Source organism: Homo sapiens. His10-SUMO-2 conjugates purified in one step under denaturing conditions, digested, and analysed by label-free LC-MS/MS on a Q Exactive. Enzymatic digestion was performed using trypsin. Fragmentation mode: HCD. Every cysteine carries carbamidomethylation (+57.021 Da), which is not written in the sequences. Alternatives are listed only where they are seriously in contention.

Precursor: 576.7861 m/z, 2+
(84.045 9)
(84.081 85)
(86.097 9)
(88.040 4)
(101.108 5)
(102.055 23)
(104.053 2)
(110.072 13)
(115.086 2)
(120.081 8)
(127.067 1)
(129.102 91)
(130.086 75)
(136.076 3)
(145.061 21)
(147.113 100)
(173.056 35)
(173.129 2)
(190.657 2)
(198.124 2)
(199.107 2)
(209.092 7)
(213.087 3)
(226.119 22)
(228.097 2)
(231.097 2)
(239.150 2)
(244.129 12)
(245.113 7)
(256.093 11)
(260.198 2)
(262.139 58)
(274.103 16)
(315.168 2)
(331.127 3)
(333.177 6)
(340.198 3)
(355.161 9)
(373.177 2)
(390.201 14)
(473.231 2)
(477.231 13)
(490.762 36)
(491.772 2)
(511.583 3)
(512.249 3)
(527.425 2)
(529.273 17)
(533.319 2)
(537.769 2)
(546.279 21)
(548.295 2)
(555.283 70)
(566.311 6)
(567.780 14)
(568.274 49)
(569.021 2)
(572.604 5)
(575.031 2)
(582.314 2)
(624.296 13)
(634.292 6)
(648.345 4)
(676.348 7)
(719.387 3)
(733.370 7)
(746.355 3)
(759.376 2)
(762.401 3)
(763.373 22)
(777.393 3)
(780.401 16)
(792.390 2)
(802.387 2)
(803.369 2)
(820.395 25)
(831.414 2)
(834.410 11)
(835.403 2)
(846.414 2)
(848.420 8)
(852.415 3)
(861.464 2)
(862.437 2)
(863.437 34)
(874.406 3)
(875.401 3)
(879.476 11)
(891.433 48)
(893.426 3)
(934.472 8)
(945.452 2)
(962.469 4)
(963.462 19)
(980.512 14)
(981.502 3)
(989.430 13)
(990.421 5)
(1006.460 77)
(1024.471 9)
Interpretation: [Carbamyl]-ETVRFSGADK
Probability correct: 0.99
Alternative assignments: none
Mods: carbamylation on the N-terminus; Formula: C48H77N15O18; Calculated mass: 1151.5571 Da; Precursor mass error: +0.5 ppm; Protein match: Zinc finger MYM-type protein 4 (ZMYM4, Q5VZL5); Order not shown by the fragments: none
Assigned peaks: 84.045 (immonium E-H2O) | 84.081 (immonium K-NH3) | 88.040 (immonium D) | 101.108 (immonium K) | 102.055 (immonium E) | 120.081 (immonium F) | 129.102 (y1-H2O) | 130.086 (y1-NH3) | 145.061 (a1) | 147.113 (y1) | 173.056 (b1) | 244.129 (y2-H2O) | 245.113 (y2-NH3) | 256.093 (b2-H2O) | 262.139 (y2) | 274.103 (b2) | 315.168 (y3-H2O) | 331.127 (internal-SGAD) | 333.177 (y3) | 355.161 (b3-H2O) | 390.201 (y4) | 477.231 (y5) | 490.762 (y9^2) | 512.249 (b4-NH3) | 529.273 (b4) | 567.780 (precursor-H2O^2) | 568.274 (precursor-NH3^2) | 624.296 (y6) | 648.345 (a5) | 676.348 (b5) | 763.373 (b6) | 780.401 (y7) | 802.387 (b7-H2O) | 803.369 (b7-NH3) | 820.395 (b7) | 861.464 (y8-H2O) | 862.437 (y8-NH3) | 863.437 (a8) | 874.406 (b8-NH3) | 879.476 (y8) | 891.433 (b8) | 980.512 (y9) | 989.430 (b9-NH3) | 1006.460 (b9)